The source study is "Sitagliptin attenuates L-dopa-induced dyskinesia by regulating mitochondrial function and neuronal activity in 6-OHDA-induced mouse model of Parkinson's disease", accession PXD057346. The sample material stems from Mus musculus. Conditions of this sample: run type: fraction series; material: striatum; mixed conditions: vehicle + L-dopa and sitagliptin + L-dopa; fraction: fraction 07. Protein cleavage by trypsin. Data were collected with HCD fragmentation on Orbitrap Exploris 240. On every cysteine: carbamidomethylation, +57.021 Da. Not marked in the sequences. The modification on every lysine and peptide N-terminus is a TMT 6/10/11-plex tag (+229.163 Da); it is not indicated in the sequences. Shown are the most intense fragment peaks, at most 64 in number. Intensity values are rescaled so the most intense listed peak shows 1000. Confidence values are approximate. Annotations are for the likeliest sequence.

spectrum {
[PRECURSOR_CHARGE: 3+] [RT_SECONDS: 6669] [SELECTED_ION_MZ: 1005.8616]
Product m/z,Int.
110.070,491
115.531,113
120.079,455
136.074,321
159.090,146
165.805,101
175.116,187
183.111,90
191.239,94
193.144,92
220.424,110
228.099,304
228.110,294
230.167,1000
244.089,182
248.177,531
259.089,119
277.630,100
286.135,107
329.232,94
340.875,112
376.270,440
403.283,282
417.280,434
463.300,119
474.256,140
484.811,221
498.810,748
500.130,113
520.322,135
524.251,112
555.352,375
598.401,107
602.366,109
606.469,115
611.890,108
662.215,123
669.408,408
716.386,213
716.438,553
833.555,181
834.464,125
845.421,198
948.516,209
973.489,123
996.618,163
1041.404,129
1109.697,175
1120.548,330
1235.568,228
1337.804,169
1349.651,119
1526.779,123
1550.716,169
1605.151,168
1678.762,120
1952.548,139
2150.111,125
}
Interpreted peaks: 120.079 F immonium | 136.074 Y immonium | 175.116 y1 | 230.167 intact tag | 244.089 internal DQ | 259.089 internal EE | 417.280 b3²⁺ | 474.256 y4 | 498.810 b4²⁺ | 555.352 b5²⁺ | 611.890 b6²⁺ | 669.408 b7²⁺ | 716.386 y6 | 833.555 b3 | 834.464 b10²⁺ | 845.421 y7 | 948.516 b12²⁺ | 973.489 y8 | 996.618 b4 | 1109.697 b5 | 1120.548 y9 | 1235.568 y10 | 1337.804 b7 | 1550.716 y13 | 1678.762 y14
Candidates:
* KFVYLLDQSDLDFQEELEVAR (prob. 99%)
Modified residues: only the fixed ones; Chemical formula: C132[13C]8H217N29[15N]2O42; Error: -12.5 ppm; Share of listed intensity explained: 53%; Bonds covered: 14 of 20; Taxon: Mus musculus